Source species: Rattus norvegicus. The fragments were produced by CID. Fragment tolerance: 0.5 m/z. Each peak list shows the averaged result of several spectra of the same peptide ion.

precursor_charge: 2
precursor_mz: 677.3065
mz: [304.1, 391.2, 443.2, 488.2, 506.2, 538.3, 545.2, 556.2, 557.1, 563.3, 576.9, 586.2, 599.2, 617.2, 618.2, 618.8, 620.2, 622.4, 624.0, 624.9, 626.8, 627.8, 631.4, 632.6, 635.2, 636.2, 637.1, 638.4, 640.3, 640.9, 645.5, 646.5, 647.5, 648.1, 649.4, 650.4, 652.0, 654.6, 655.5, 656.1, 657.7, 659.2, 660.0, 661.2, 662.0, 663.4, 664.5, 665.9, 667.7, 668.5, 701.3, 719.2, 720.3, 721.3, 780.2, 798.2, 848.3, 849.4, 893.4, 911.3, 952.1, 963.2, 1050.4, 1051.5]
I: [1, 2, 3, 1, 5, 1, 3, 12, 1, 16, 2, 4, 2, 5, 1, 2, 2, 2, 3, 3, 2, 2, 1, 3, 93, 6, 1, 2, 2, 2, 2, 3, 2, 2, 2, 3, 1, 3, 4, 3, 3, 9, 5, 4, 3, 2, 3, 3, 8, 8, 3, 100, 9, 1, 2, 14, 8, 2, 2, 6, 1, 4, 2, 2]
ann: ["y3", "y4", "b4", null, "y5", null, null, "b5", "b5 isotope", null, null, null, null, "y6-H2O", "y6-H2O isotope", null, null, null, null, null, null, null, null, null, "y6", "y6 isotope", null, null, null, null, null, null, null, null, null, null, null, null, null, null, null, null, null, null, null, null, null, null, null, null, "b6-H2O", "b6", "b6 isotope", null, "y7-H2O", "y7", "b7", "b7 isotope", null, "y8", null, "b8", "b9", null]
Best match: VDEVLYEDSPTS
Conf.: 99%
Modified residues: none; Calculated monoisotopic mass: 1352.5984 Da